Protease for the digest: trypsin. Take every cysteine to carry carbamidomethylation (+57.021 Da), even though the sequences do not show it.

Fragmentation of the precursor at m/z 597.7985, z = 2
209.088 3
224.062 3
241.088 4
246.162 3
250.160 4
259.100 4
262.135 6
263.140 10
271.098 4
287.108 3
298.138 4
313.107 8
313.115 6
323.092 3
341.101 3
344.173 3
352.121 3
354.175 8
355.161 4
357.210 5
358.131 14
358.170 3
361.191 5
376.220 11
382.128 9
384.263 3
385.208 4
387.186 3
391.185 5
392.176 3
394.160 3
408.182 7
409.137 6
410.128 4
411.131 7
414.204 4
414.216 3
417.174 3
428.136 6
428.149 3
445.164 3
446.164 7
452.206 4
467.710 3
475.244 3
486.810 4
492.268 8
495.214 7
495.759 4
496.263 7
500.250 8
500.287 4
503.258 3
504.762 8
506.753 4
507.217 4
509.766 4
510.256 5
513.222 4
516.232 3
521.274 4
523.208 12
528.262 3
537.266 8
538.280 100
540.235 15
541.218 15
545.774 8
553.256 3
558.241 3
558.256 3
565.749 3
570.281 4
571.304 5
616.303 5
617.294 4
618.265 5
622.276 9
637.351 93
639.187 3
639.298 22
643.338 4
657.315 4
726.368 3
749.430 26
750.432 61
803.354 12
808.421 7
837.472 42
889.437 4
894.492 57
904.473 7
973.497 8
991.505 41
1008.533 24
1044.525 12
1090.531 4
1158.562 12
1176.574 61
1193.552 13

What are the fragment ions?
538.280 -> y4, 637.351 -> y5, 750.432 -> y6, 894.492 -> y8, 837.472 -> y7, 991.505 -> y9-NH3, 1008.533 -> y9, 639.298 -> b7-H2O, 541.218 -> b6-NH3, 540.235 -> b6-H2O, 358.131 -> b4, 803.354 -> b8-NH3, 376.220 -> internal IVY, 504.762 -> y9^2, 496.263 -> y9-NH3^2, 262.135 -> y2, 428.136 -> b5-NH3, 357.210 -> y3-H2O, 495.759 -> y9-H2O^2, 657.315 -> b7, 259.100 -> internal NGS, 392.176 -> internal YLD, 445.164 -> b5, 558.256 -> b6, 341.101 -> b4-NH3

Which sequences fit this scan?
{"DANGSIVYLDK": "99%"}

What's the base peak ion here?
mz=538.280; ion=y4; description=the last 4 residues (YLDK), charge 1+

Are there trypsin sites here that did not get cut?
No.

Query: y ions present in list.
y2, y4, y5, y6, y7, y8 and y9.

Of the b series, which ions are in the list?
b4, b5, b6 and b7.